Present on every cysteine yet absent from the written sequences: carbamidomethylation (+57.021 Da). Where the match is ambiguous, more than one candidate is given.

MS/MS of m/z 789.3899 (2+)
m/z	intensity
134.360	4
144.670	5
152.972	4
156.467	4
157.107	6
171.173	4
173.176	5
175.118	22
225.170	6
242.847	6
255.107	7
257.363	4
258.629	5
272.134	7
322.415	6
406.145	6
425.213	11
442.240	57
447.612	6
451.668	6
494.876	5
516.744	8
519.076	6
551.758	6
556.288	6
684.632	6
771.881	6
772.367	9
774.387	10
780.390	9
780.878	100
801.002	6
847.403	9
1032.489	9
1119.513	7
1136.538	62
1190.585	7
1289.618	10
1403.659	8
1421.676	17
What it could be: {"RIGDNQYNASVANR": 0.99}
Modified residues: none | Formula: C64H104N24O23 | Theoretical neutral mass: 1576.7706 Da | Mass error: -3.4 ppm | Matched intensity: 72% | Bonds covered: 8 of 13 | Protein match: ATP synthase subunit delta (atpH, A5FL33) | Protein's organism: Flavobacterium johnsoniae | Observed mass: 1576.765 Da | Cleavage: one end was not made by the enzyme | Order taken from the database: I2-D4, Q6-Y7, N8-A9, V11-A12
Assigned peaks:
157.11 y1-18
175.12 y1
272.13 y2-17
425.21 b4-17
442.24 b4
516.74 b9(2+)
556.29 b5
780.39 prec-18(2+)
780.88 prec-17(2+)
847.40 b7
1032.49 b9
1119.51 b10
1136.54 y10
1289.62 b12
1403.66 b13
1421.68 y13

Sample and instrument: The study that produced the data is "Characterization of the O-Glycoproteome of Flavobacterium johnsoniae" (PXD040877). The biological material was derived from Flavobacterium johnsoniae UW101. Experimental condition: strain: UW101; extract: SDS-PAGE gel bands, trypsin digest. Proteins were subjected to digestion with trypsin. Data acquired on Orbitrap Fusion Lumos.